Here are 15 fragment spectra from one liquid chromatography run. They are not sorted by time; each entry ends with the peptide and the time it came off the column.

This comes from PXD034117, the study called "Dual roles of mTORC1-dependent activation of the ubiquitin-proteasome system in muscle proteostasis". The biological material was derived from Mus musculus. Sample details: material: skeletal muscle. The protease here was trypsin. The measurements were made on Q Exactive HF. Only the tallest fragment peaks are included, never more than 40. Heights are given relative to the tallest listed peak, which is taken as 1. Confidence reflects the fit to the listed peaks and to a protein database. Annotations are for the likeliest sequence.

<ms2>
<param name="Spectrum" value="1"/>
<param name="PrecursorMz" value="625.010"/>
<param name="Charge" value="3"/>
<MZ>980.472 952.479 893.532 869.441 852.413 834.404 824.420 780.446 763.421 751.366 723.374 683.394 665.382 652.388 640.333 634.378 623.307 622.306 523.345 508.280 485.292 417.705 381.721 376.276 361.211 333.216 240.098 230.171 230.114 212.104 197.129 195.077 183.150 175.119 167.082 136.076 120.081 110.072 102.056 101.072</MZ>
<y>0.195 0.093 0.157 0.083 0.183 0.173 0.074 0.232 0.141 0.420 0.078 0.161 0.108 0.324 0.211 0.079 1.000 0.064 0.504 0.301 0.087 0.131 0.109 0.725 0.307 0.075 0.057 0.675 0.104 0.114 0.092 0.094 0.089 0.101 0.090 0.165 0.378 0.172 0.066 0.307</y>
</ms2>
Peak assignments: imm. Q 101.07; imm. E 102.06; imm. F 120.08; int QT-18 212.10; int QT 230.11; cleaved tag 230.17; a1 333.22; b1 361.21; y1 376.28; y4-18(2+) 381.72; b2 508.28; y2 523.35; b3 623.31; y3-18 634.38; y3 652.39; a4 723.37; b4 751.37; y4-17 763.42; y4 780.45; a5 824.42; b5-18 834.40; b5 852.41; y5 893.53; a6 952.48; b6 980.47
Candidate: (tmt)-MFDQTQIQEFK(tmt)
Est. probability: 90%
Elution time: 65.1 minutes

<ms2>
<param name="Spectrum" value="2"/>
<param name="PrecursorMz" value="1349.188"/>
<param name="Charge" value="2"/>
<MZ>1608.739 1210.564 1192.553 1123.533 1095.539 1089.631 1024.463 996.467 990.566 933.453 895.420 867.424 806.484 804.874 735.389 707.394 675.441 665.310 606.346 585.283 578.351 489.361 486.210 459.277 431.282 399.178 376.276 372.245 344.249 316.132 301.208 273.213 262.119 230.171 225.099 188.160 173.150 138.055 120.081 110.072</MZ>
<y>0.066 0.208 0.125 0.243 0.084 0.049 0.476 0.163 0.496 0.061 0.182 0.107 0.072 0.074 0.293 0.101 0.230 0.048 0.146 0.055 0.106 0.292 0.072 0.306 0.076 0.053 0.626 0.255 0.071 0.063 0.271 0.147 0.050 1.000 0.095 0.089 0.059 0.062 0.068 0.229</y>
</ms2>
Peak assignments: imm. H 110.07; imm. F 120.08; int SH 225.10; cleaved tag 230.17; int FN 262.12; a1 273.21; b1 301.21; int PSM 316.13; a2 344.25; b2 372.25; y1 376.28; int HFN 399.18; a3 431.28; b3 459.28; int SHFN 486.21; y2 489.36; a4 578.35; b4 606.35; b10-18(2+) 665.31; y3 675.44; a5 707.39; b5 735.39; b12(2+) 804.87; y4 806.48; a6 867.42; b6 895.42; y6 990.57; a7 996.47; b7 1024.46; y7 1089.63; a8 1095.54; b8 1123.53; b9-18 1192.55; b9 1210.56; b12 1608.74
Candidate: (tmt)-AASFEC(cam)EVSHFNVPSMWLK(tmt)
Est. probability: 99%
Elution time: 83.0 minutes

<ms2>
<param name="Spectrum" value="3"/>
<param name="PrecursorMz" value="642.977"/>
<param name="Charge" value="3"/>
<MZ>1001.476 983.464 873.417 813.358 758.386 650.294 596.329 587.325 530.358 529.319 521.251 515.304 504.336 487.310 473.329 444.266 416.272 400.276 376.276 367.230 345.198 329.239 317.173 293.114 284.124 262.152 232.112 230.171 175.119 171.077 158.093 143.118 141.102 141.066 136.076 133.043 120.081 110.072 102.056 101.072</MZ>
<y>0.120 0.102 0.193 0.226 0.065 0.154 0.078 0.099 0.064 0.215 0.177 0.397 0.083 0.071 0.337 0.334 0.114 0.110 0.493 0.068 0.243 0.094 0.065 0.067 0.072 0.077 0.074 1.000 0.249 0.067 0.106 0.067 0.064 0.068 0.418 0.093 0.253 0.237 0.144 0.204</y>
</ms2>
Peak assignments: imm. Q 101.07; imm. E 102.06; imm. C(cam) 133.04; imm. Y 136.08; y1-17 158.09; y1 175.12; cleaved tag 230.17; y2 262.15; int YE 293.11; b1 345.20; a2 416.27; b2 444.27; a3 487.31; b3 515.30; y4 521.25; y5 650.29; b5 758.39; y6 813.36; b6 873.42; y8 983.46; b8 1001.48
Candidate: (tmt)-DVAQDDAGLYEC(cam)VSR
Est. probability: 99%
Elution time: 46.0 minutes

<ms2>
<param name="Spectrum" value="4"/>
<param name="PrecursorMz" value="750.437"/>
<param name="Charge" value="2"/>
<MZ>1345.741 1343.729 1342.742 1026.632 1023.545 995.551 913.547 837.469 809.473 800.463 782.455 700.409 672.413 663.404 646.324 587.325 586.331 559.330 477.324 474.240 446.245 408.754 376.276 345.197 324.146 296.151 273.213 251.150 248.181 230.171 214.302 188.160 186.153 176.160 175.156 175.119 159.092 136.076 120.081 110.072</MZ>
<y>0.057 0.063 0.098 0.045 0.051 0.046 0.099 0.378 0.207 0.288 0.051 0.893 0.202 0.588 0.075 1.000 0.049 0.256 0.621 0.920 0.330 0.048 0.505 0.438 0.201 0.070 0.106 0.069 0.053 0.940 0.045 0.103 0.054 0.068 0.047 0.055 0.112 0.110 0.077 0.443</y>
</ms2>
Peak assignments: imm. H 110.07; imm. W 159.09; cleaved tag 230.17; int LH 251.15; int HW-28 296.15; int HW 324.15; b1 345.20; y1 376.28; a2 446.25; b2 474.24; y2 477.32; a3 559.33; b3 587.33; y3 663.40; a4 672.41; b4 700.41; y4-18 782.46; y4 800.46; a5 809.47; b5 837.47; y5 913.55; a6 995.55; b6 1023.55; y6 1026.63
Candidate: (tmt)-DELLHWTK(tmt)
Est. probability: 99%
Elution time: 55.4 minutes

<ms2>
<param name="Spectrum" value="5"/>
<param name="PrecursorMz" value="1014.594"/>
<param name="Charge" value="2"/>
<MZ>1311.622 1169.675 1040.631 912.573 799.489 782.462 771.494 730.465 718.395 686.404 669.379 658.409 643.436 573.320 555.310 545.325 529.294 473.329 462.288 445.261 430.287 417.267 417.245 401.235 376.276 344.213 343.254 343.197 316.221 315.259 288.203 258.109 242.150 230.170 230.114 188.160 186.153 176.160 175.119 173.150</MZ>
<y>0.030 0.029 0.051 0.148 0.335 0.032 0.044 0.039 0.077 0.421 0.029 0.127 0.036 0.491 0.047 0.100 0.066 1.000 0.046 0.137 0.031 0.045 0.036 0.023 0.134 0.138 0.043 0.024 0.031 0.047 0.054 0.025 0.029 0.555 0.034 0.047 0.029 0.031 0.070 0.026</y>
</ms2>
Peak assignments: int TQ 230.11; cleaved tag 230.17; int QI 242.15; int QE 258.11; a1 316.22; int TQI 343.20; b1 344.21; y1 376.28; a2 417.27; b2 445.26; y2 473.33; a3 545.33; b3-18 555.31; b3 573.32; y4 643.44; a4 658.41; b4-17 669.38; b4 686.40; y5 730.47; a5 771.49; b5-17 782.46; b5 799.49; b6 912.57; b7 1040.63; b8 1169.68
Candidate: (tmt)-NTQIIIQEESGIPK(tmt)
Est. probability: 99%
Elution time: 57.9 minutes

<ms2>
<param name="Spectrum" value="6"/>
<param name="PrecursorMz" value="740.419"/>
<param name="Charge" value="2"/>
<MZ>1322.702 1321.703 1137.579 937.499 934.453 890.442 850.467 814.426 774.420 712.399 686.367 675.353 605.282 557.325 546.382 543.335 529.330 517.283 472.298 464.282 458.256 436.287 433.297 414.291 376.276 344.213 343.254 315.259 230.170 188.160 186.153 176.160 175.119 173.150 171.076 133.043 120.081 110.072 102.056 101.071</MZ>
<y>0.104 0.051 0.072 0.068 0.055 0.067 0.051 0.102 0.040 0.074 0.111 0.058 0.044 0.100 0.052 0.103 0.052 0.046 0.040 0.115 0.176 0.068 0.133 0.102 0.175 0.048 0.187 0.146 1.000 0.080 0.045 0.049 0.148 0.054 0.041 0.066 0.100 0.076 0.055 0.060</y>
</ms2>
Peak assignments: imm. E 102.06; imm. C(cam) 133.04; cleaved tag 230.17; a1 315.26; b1 343.25; y1 376.28; b2 414.29; y2 433.30; b3 543.34; y3 546.38; b6 774.42; y6 850.47; b7 934.45; y7 937.50; y9 1137.58
Candidate: (tmt)-LAESGSC(cam)LGK(tmt)
Est. probability: 99%
Elution time: 43.1 minutes

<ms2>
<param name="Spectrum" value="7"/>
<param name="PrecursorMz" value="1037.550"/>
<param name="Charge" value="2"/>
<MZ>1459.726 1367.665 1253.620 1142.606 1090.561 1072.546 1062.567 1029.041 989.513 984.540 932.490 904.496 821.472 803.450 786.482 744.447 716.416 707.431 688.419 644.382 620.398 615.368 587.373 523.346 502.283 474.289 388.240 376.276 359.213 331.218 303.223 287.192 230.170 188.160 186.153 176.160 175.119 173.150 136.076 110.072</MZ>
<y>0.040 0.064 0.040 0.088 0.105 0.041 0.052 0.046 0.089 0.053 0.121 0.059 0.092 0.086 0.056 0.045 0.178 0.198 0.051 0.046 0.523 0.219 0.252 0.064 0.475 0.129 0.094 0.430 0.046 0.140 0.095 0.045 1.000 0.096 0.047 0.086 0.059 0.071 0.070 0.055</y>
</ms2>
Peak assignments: imm. Y 136.08; cleaved tag 230.17; a1 303.22; b1 331.22; y1 376.28; b2 388.24; a3 474.29; b3 502.28; y2 523.35; a4 587.37; b4 615.37; y3 620.40; a5 688.42; y4 707.43; b5 716.42; b6 803.45; y5 821.47; a7 904.50; b7 932.49; y6 984.54; b8 989.51; precursor-17(2+) 1029.04; a9 1062.57; b9-18 1072.55; b9 1090.56; y8 1142.61; b10 1253.62; b11 1367.67; y11 1459.73
Candidate: (tmt)-TGNITSEGTYNSPFK(tmt)
Est. probability: 99%
Elution time: 49.1 minutes

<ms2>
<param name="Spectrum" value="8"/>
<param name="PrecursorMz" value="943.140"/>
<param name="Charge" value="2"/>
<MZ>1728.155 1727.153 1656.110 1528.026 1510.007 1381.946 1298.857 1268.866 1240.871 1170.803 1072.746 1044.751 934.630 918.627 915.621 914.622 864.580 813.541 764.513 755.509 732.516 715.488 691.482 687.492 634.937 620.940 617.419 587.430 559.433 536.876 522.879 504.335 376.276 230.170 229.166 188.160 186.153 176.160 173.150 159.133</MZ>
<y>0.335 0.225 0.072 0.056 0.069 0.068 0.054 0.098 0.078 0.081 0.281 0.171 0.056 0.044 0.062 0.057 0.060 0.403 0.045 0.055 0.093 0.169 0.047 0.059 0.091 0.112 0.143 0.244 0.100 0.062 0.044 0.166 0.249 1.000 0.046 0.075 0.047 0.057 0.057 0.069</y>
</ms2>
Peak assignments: cleaved tag 230.17; y1 376.28; y2 504.34; a1 559.43; b1 587.43; y3 617.42; b5(2+) 634.94; a2 687.49; b6(2+) 691.48; b2 715.49; b7(2+) 755.51; y5 813.54; precursor-17(2+) 934.63; a3 1044.75; b3 1072.75; y6 1170.80; a5 1240.87; b5 1268.87; y7 1298.86; b6 1381.95; b7 1510.01
Candidate: (tmt)-K(tmt)QK(tmt)PVLQK(tmt)
Est. probability: 90%
Elution time: 31.6 minutes

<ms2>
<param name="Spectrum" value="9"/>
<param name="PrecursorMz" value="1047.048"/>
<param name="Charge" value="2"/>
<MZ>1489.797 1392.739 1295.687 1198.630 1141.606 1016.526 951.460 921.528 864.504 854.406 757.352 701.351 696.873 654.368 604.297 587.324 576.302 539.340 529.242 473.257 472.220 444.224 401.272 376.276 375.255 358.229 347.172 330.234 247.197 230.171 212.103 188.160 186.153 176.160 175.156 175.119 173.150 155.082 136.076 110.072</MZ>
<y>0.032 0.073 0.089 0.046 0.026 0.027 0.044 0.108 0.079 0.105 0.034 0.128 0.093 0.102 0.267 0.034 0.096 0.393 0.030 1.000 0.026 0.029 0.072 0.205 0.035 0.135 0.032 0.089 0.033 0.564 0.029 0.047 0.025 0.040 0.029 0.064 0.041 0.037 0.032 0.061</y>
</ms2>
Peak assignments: imm. Y 136.08; int PG 155.08; int PGG 212.10; cleaved tag 230.17; a1 330.23; b1 358.23; y1 376.28; int PPGGY 472.22; b2 473.26; int PPGGYG 529.24; y2 539.34; a3 576.30; b3 604.30; y3 654.37; y11(2+) 696.87; b4 701.35; y5 864.50; y6 921.53; y8 1141.61; y9 1198.63; y10 1295.69; y11 1392.74; y12 1489.80
Candidate: (tmt)-QDMPPPGGYGPIDYK(tmt)
Est. probability: 99%
Elution time: 56.3 minutes

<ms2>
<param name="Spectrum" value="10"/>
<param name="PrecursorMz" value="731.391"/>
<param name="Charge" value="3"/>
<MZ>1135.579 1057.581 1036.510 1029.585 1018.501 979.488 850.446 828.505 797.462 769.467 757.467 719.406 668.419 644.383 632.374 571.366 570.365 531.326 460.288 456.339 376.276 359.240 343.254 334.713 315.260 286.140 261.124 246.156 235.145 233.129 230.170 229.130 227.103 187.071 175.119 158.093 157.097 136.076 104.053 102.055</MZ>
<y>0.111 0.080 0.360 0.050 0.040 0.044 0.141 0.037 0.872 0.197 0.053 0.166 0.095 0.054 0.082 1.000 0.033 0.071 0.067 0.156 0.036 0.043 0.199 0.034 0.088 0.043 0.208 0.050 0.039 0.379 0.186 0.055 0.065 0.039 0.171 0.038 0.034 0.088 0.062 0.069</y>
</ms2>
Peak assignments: imm. E 102.06; imm. M 104.05; imm. Y 136.08; int VG 157.10; y1-17 158.09; y1 175.12; int GE 187.07; int PE 227.10; y2-17 229.13; cleaved tag 230.17; int PY-28 233.13; y2 246.16; int PY 261.12; int VGE 286.14; a1 315.26; b1 343.25; y3 359.24; b2 456.34; y4 460.29; y5 531.33; b3 571.37; y6 632.37; b4 668.42; y7 719.41; a5 769.47; b5 797.46; y8 850.45; y9 979.49; y10-18 1018.50; a7 1029.59; y10 1036.51; b7 1057.58; y11 1135.58
Candidate: (tmt)-LLDPEPYVGEMSTATLAR
Est. probability: 99%
Elution time: 80.1 minutes

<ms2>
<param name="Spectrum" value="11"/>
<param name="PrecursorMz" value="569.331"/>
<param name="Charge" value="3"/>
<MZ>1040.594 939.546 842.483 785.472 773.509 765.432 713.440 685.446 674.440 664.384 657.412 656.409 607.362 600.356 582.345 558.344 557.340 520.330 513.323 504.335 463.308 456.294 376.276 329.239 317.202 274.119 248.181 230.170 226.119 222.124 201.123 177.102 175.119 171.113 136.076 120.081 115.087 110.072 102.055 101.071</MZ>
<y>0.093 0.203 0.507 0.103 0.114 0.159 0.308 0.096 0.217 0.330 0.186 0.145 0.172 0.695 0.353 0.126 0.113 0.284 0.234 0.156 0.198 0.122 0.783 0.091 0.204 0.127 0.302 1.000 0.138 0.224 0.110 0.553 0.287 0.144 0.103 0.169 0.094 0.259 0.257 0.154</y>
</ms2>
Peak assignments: imm. E 102.06; int SI 201.12; cleaved tag 230.17; b1 317.20; y1 376.28; y2 463.31; b3 513.32; y3 520.33; b4-18 582.35; b4 600.36; y4 607.36; y5 664.38; a5 685.45; b5 713.44; y6 765.43; b6 842.48
Candidate: (tmt)-SPVSIEVTGSGSK(tmt)
Est. probability: 99%
Elution time: 50.5 minutes

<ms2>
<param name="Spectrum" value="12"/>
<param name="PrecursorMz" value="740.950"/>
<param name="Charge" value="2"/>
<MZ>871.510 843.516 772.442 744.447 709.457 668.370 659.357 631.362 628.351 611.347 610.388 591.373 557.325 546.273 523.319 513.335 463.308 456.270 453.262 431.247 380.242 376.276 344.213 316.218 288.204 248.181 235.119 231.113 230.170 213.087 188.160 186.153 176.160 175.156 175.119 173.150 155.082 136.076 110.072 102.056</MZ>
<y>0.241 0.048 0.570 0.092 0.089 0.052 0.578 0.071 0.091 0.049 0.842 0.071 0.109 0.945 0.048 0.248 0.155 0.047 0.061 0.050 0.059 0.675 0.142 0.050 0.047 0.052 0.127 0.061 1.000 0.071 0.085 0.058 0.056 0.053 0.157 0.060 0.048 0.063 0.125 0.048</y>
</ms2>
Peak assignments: imm. H 110.07; cleaved tag 230.17; int PH 235.12; a1 316.22; b1 344.21; y1 376.28; b2 431.25; y2 513.34; b3 546.27; y3 610.39; a4 631.36; b4 659.36; y4 709.46; a5 744.45; b5 772.44; a6 843.52; b6 871.51
Candidate: (tmt)-NSDIIVPHK(tmt)
Est. probability: 99%
Elution time: 39.8 minutes

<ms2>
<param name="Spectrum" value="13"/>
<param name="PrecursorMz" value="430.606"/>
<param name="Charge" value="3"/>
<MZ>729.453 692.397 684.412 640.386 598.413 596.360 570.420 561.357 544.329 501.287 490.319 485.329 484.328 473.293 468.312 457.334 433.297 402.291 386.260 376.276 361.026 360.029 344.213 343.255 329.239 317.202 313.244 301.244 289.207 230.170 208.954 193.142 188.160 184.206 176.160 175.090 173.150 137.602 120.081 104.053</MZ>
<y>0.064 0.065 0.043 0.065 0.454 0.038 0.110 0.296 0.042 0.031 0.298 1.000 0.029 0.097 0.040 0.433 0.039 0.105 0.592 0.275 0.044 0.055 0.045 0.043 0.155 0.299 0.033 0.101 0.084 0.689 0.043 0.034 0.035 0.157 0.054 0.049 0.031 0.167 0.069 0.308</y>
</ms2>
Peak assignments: imm. M 104.05; cleaved tag 230.17; a1 301.24; b1 329.24; y1 376.28; b2 386.26; a3 457.33; y2-17 473.29; b3 485.33; y2 490.32; y3-17 544.33; y3 561.36; a4 570.42; b4 598.41; y4 692.40; b5 729.45
Candidate: (tmt)-VGVIMANK(tmt)
Est. probability: 99%
Elution time: 51.2 minutes

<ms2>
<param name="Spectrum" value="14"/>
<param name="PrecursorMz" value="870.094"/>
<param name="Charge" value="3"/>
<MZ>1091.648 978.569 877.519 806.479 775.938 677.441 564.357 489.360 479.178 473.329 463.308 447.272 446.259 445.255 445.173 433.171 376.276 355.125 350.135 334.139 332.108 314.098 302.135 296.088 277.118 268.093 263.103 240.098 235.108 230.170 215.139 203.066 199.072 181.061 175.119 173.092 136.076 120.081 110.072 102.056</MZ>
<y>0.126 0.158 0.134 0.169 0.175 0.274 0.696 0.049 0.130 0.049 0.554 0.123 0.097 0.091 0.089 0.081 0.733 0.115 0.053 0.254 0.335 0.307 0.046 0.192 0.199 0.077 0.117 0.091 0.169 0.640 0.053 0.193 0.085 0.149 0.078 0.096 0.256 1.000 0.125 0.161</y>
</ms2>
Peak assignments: a1 102.06; imm. F 120.08; imm. Y 136.08; int TA 173.09; b2-18 199.07; int SD 203.07; int LT 215.14; cleaved tag 230.17; int DF-28 235.11; int DF 263.10; int FE 277.12; int TAE 302.14; b3-18 314.10; b3 332.11; int FEG 334.14; int SDF 350.14; y1 376.28; y2 463.31; b4 479.18; y3 564.36; y4 677.44; y5 806.48; y6 877.52; y7 978.57; y8 1091.65
Candidate: (ac)-SSDFEGYEQDFAVLTAEITSK(tmt)
Est. probability: 99%
Elution time: 97.4 minutes

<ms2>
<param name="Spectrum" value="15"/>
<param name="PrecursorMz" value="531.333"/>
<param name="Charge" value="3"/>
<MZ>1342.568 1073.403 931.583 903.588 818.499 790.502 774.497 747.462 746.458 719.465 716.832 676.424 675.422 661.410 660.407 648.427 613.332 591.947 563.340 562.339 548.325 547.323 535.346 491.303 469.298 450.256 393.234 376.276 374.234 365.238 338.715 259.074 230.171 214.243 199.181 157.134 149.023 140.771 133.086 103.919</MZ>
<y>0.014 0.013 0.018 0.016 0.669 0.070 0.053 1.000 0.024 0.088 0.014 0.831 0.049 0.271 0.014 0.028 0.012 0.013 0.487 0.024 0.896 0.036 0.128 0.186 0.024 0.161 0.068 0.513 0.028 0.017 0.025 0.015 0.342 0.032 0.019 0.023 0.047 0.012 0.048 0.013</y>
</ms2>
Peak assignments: cleaved tag 230.17; a1 365.24; y1 376.28; b1 393.23; b2 450.26; y2 491.30; a3 535.35; y3 548.33; b3 563.34; a4 648.43; y4 661.41; b4 676.42; a5 719.47; b5 747.46; y5 774.50; a6 790.50; b6 818.50; a7 903.59; b7 931.58
Candidate: (tmt)-YGLLAAILGDK(tmt)
Est. probability: 99%
Elution time: 95.3 minutes